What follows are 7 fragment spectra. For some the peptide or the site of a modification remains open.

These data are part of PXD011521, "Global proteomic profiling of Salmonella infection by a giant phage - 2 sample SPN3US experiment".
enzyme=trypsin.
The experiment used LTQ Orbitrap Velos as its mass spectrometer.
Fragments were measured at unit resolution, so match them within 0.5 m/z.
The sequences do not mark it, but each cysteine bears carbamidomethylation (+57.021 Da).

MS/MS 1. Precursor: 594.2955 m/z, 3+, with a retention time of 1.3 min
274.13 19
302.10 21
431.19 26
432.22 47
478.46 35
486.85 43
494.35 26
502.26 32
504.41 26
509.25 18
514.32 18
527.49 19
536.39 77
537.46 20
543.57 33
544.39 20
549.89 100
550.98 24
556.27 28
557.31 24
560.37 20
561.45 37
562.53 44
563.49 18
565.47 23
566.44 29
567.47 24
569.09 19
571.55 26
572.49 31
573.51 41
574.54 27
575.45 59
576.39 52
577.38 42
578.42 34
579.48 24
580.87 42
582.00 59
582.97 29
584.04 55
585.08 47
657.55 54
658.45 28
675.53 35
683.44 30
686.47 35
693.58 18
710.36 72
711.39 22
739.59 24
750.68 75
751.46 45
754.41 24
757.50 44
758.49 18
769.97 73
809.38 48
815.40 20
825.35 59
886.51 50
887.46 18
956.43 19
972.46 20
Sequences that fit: {"IEPSLE[Methyl]AAFVDYGAER": "30%", "IE[Methyl]PSLEAAFVDYGAER": "5%"}
These differ only in where the modification sits.
Peak assignments, assuming the first:
274.13 19 none
302.10 21 none
431.19 26 none
432.22 47 y4
478.46 35 none
486.85 43 b9^2
494.35 26 none
502.26 32 none
504.41 26 none
509.25 18 none
514.32 18 y9^2
527.49 19 b10-H2O^2
536.39 77 b10^2
537.46 20 none
543.57 33 none
544.39 20 none
549.89 100 y10^2
550.98 24 none
556.27 28 none
557.31 24 none
560.37 20 none
561.45 37 none
562.53 44 none
563.49 18 none
565.47 23 none
566.44 29 none
567.47 24 none
569.09 19 none
571.55 26 none
572.49 31 none
573.51 41 none
574.54 27 none
575.45 59 none
576.39 52 none
577.38 42 none
578.42 34 none
579.48 24 none
580.87 42 none
582.00 59 none
582.97 29 none
584.04 55 none
585.08 47 none
657.55 54 none
658.45 28 none
675.53 35 b12^2
683.44 30 b6
686.47 35 none
693.58 18 none
710.36 72 y6
711.39 22 y6 13C
739.59 24 b14^2
750.68 75 none
751.46 45 none
754.41 24 b7
757.50 44 none
758.49 18 none
769.97 73 y14^2
809.38 48 y7
815.40 20 none
825.35 59 b8
886.51 50 none
887.46 18 none
956.43 19 y8
972.46 20 b9

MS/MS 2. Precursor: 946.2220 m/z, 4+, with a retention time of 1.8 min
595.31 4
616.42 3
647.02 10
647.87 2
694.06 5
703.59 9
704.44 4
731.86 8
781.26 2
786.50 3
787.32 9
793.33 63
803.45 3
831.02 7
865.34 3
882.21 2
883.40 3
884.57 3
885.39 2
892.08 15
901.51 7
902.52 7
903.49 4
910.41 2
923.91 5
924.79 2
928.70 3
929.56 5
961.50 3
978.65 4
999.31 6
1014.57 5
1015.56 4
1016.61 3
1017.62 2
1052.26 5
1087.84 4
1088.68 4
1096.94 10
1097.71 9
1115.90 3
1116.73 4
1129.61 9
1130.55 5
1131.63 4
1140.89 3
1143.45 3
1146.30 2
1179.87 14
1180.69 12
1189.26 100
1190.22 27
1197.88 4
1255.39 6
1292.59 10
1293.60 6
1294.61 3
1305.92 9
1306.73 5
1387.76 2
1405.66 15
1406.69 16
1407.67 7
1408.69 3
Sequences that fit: {"GVQAM[Oxidation]LDAVIDYLPSPVDVPAIN[Deamidated]GILDDGKDTPAER": "40%"}
Peak assignments:
595.31 4 none
616.42 3 b6
647.02 10 b12^2
647.87 2 none
694.06 5 none
703.59 9 b13^2
704.44 4 none
731.86 8 y21^3
781.26 2 none
786.50 3 none
787.32 9 none
793.33 63 y23^3
803.45 3 none
831.02 7 none
865.34 3 none
882.21 2 none
883.40 3 none
884.57 3 none
885.39 2 none
892.08 15 y17^2
901.51 7 b9
902.52 7 none
903.49 4 none
910.41 2 none
923.91 5 none
924.79 2 none
928.70 3 none
929.56 5 none
961.50 3 none
978.65 4 none
999.31 6 none
1014.57 5 b10
1015.56 4 none
1016.61 3 none
1017.62 2 none
1052.26 5 none
1087.84 4 none
1088.68 4 none
1096.94 10 y21^2
1097.71 9 none
1115.90 3 none
1116.73 4 none
1129.61 9 b11
1130.55 5 b11 13C
1131.63 4 none
1140.89 3 none
1143.45 3 none
1146.30 2 none
1179.87 14 none
1180.69 12 none
1189.26 100 y23^2
1190.22 27 none
1197.88 4 none
1255.39 6 none
1292.59 10 b12
1293.60 6 b12 13C
1294.61 3 none
1305.92 9 none
1306.73 5 none
1387.76 2 b13-H2O
1405.66 15 b13
1406.69 16 b13 13C
1407.67 7 none
1408.69 3 none

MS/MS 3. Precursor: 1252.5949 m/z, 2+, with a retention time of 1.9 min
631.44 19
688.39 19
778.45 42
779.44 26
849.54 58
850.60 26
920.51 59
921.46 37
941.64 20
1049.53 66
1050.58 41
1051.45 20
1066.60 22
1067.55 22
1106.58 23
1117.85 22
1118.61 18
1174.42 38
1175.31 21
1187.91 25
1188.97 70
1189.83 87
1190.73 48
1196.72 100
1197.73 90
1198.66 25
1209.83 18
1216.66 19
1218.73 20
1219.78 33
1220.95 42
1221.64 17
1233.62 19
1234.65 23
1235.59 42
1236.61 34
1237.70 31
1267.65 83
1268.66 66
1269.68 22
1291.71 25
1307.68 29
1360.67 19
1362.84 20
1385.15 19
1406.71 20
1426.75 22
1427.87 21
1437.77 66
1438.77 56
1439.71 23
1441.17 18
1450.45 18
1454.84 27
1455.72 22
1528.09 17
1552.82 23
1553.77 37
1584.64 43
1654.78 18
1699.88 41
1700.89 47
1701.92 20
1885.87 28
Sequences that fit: {"GVLFN[Deamidated]SGEFDGLAFEAAFNAIADK": "75%"}
Peak assignments:
631.44 19 y6
688.39 19 none
778.45 42 y7
779.44 26 y7 13C
849.54 58 y8
850.60 26 none
920.51 59 y9
921.46 37 y9 13C
941.64 20 none
1049.53 66 y10
1050.58 41 y10 13C
1051.45 20 none
1066.60 22 none
1067.55 22 b10
1106.58 23 b11-H2O
1117.85 22 none
1118.61 18 none
1174.42 38 none
1175.31 21 none
1187.91 25 none
1188.97 70 none
1189.83 87 none
1190.73 48 none
1196.72 100 y11
1197.73 90 y11 13C
1198.66 25 none
1209.83 18 none
1216.66 19 none
1218.73 20 none
1219.78 33 none
1220.95 42 none
1221.64 17 none
1233.62 19 none
1234.65 23 none
1235.59 42 none
1236.61 34 none
1237.70 31 none
1267.65 83 y12
1268.66 66 y12 13C
1269.68 22 none
1291.71 25 b13-NH3
1307.68 29 none
1360.67 19 none
1362.84 20 none
1385.15 19 none
1406.71 20 none
1426.75 22 none
1427.87 21 none
1437.77 66 y14
1438.77 56 y14 13C
1439.71 23 none
1441.17 18 none
1450.45 18 none
1454.84 27 none
1455.72 22 b14
1528.09 17 none
1552.82 23 y15
1553.77 37 none
1584.64 43 b15
1654.78 18 none
1699.88 41 y16
1700.89 47 y16 13C
1701.92 20 none
1885.87 28 y18

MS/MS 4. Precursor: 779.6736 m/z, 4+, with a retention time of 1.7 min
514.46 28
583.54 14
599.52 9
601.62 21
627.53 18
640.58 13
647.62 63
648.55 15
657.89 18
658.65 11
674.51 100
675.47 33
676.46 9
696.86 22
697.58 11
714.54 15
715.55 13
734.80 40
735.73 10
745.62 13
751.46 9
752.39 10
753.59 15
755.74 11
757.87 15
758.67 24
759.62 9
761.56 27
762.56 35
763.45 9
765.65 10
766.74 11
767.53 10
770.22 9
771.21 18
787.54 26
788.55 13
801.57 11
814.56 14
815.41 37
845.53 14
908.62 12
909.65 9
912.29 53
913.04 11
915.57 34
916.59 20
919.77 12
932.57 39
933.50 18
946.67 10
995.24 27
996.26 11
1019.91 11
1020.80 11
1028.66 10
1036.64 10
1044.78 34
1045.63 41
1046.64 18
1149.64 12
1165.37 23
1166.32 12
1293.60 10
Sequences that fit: {"VITDVHE[Methyl]ASQAQPVADVVDVIQLPAFLAR": "25%", "VITD[Methyl]VHEASQAQPVADVVDVIQLPAFLAR": "5%"}
These differ only in where the modification sits.
Peak assignments, assuming the first:
514.46 28 none
583.54 14 b11^2
599.52 9 none
601.62 21 none
627.53 18 none
640.58 13 none
647.62 63 b12^2
648.55 15 none
657.89 18 none
658.65 11 none
674.51 100 y6
675.47 33 y6 13C
676.46 9 none
696.86 22 none
697.58 11 none
714.54 15 none
715.55 13 none
734.80 40 none
735.73 10 none
745.62 13 b14^2
751.46 9 none
752.39 10 none
753.59 15 none
755.74 11 none
757.87 15 none
758.67 24 none
759.62 9 none
761.56 27 none
762.56 35 none
763.45 9 none
765.65 10 none
766.74 11 none
767.53 10 none
770.22 9 none
771.21 18 none
787.54 26 y7
788.55 13 y7 13C
801.57 11 none
814.56 14 none
815.41 37 none
845.53 14 none
908.62 12 none
909.65 9 none
912.29 53 y17^2
913.04 11 none
915.57 34 y8
916.59 20 y8 13C
919.77 12 none
932.57 39 none
933.50 18 none
946.67 10 none
995.24 27 b19^2
996.26 11 none
1019.91 11 none
1020.80 11 none
1028.66 10 y9
1036.64 10 none
1044.78 34 b20^2
1045.63 41 none
1046.64 18 none
1149.64 12 none
1165.37 23 b22^2
1166.32 12 none
1293.60 10 b12

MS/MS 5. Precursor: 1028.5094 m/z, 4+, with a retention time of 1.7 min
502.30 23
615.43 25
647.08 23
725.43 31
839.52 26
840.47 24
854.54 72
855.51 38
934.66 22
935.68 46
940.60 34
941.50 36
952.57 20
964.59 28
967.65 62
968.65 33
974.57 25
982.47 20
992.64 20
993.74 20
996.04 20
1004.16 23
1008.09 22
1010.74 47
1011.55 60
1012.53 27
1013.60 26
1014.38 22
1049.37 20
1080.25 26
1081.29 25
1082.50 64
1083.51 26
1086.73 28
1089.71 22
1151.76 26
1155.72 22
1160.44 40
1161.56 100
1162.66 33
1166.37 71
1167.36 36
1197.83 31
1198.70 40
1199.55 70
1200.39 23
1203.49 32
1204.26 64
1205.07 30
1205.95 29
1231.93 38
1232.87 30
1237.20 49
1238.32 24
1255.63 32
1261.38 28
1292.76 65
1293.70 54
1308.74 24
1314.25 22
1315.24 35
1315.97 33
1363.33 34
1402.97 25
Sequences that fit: {"APYAVIGDATEEQHLSLHDNH[Oxidation]FDNQPIDLPLDVLLGK": "15%", "APYAVIGDATEEQHLSLH[Oxidation]DNHFDNQPIDLPLDVLLGK": "15%"}
These differ only in where the modification sits.
Peak assignments, assuming the first:
502.30 23 b5
615.43 25 b6
647.08 23 y12^2
725.43 31 none
839.52 26 y22^3
840.47 24 none
854.54 72 y8
855.51 38 y8 13C
934.66 22 none
935.68 46 none
940.60 34 b25^3
941.50 36 b10-H2O
952.57 20 none
964.59 28 none
967.65 62 y9
968.65 33 y9 13C
974.57 25 none
982.47 20 none
992.64 20 none
993.74 20 none
996.04 20 none
1004.16 23 none
1008.09 22 none
1010.74 47 b27^3
1011.55 60 none
1012.53 27 none
1013.60 26 none
1014.38 22 none
1049.37 20 none
1080.25 26 none
1081.29 25 none
1082.50 64 y10
1083.51 26 y10 13C
1086.73 28 b29^3
1089.71 22 none
1151.76 26 none
1155.72 22 none
1160.44 40 none
1161.56 100 none
1162.66 33 none
1166.37 71 y31^3
1167.36 36 none
1197.83 31 none
1198.70 40 none
1199.55 70 none
1200.39 23 none
1203.49 32 none
1204.26 64 y32^3
1205.07 30 none
1205.95 29 none
1231.93 38 b22^2
1232.87 30 none
1237.20 49 y33^3
1238.32 24 none
1255.63 32 none
1261.38 28 none
1292.76 65 y12
1293.70 54 y12 13C
1308.74 24 none
1314.25 22 none
1315.24 35 y23^2 or y35^3
1315.97 33 none
1363.33 34 none
1402.97 25 none

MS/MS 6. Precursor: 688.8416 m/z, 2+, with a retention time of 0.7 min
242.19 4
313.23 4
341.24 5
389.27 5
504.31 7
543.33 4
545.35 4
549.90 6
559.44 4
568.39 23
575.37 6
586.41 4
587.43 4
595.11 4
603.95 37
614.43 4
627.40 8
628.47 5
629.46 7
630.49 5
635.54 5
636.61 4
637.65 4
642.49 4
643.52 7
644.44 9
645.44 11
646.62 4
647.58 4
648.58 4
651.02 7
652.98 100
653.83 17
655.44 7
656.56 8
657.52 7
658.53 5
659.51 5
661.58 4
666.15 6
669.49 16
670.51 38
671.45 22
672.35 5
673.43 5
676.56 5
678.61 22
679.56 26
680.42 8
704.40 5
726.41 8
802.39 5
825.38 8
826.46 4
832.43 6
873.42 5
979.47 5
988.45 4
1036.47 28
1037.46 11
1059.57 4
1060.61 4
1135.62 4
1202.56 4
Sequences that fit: {"AVAVGM[Oxidation]QQ[Deamidated]ADTLR": "98%"}
Order taken from the database: T11-L12
Peak assignments:
242.19 4 b3
313.23 4 a4
341.24 5 b4
389.27 5 y3
504.31 7 y4
543.33 4 none
545.35 4 b6
549.90 6 none
559.44 4 none
568.39 23 y10^2
575.37 6 y5
586.41 4 none
587.43 4 none
595.11 4 none
603.95 37 y11^2
614.43 4 none
627.40 8 none
628.47 5 none
629.46 7 none
630.49 5 none
635.54 5 none
636.61 4 none
637.65 4 none
642.49 4 none
643.52 7 none
644.44 9 y12-H2O^2
645.44 11 none
646.62 4 none
647.58 4 none
648.58 4 none
651.02 7 none
652.98 100 y12^2
653.83 17 none
655.44 7 b7-H2O
656.56 8 none
657.52 7 none
658.53 5 none
659.51 5 none
661.58 4 none
666.15 6 none
669.49 16 none
670.51 38 none
671.45 22 none
672.35 5 none
673.43 5 b7
676.56 5 none
678.61 22 none
679.56 26 p-H2O^2
680.42 8 none
704.40 5 y6
726.41 8 none
802.39 5 b8
825.38 8 none
826.46 4 none
832.43 6 y7
873.42 5 b9
979.47 5 y8
988.45 4 b10
1036.47 28 y9
1037.46 11 y9 13C
1059.57 4 none
1060.61 4 none
1135.62 4 y10
1202.56 4 b12

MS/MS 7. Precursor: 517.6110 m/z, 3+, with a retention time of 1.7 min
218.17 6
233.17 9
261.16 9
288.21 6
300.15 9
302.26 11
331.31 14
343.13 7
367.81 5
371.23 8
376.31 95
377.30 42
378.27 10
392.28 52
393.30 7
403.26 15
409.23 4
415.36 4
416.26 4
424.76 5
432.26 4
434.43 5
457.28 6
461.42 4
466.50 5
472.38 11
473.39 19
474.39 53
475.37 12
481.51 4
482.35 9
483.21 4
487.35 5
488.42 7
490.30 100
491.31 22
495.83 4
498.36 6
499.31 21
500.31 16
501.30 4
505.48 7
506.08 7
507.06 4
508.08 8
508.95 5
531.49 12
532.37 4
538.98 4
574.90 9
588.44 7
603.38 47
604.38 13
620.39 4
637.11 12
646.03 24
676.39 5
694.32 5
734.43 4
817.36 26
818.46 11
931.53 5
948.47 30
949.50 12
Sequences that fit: {"FITIIN[Deamidated]NMLSDIR": "85%", "FITIINN[Deamidated]MLSDIR": "10%"}
These differ only in where the modification sits.
Order taken from the database: F1-I2, T3-I4, I12-R13
Peak assignments, assuming the first:
218.17 6 none
233.17 9 a2
261.16 9 b2
288.21 6 y2
300.15 9 none
302.26 11 y5^2
331.31 14 none
343.13 7 none
367.81 5 y6^2
371.23 8 none
376.31 95 none
377.30 42 none
378.27 10 none
392.28 52 none
393.30 7 none
403.26 15 y3
409.23 4 b7^2
415.36 4 none
416.26 4 none
424.76 5 y7^2
432.26 4 none
434.43 5 none
457.28 6 b4-H2O
461.42 4 none
466.50 5 none
472.38 11 none
473.39 19 y8-H2O^2 or y4-NH3
474.39 53 none
475.37 12 none
481.51 4 none
482.35 9 y8^2
483.21 4 none
487.35 5 none
488.42 7 none
490.30 100 y4
491.31 22 y4 13C
495.83 4 none
498.36 6 none
499.31 21 none
500.31 16 none
501.30 4 none
505.48 7 none
506.08 7 none
507.06 4 none
508.08 8 none
508.95 5 none
531.49 12 b9^2
532.37 4 none
538.98 4 y9^2
574.90 9 b10^2
588.44 7 b5
603.38 47 y5
604.38 13 y5 13C
620.39 4 none
637.11 12 none
646.03 24 y11^2
676.39 5 none
694.32 5 none
734.43 4 y6
817.36 26 b7
818.46 11 b7 13C
931.53 5 b8-NH3
948.47 30 b8
949.50 12 b8 13C